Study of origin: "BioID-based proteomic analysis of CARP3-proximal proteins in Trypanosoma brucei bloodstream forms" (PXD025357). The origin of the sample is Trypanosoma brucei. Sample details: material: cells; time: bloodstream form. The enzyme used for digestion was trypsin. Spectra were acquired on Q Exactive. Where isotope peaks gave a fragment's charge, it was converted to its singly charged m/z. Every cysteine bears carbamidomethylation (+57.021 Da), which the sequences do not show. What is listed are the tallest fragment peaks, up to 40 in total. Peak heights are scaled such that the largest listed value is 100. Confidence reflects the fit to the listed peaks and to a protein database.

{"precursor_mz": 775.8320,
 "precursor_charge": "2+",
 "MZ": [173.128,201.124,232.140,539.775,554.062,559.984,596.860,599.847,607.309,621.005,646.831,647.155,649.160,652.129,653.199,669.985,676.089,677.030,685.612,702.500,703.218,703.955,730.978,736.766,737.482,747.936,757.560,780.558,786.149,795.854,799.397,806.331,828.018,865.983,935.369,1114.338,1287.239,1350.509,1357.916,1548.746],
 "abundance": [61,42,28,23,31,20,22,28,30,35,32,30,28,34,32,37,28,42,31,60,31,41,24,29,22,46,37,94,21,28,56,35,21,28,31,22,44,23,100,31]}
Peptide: TVASEQETAGDDDGR
Confidence: 90%
Theoretical neutral mass: 1549.6492 Da | Source protein: Flagellar radial spoke protein-like, putative (Tb03.28C22.890, Q57WA5) | Taxon: Trypanosoma brucei | Precursor neutral mass: 1549.649 Da | Residues the ladder does not order: T1-V2, A3-Q6, T8-D13, G14-R15
Assigned peaks: 173.13 (a2), 201.12 (b2), 232.14 (y2), 806.33 (y8), 935.37 (y9)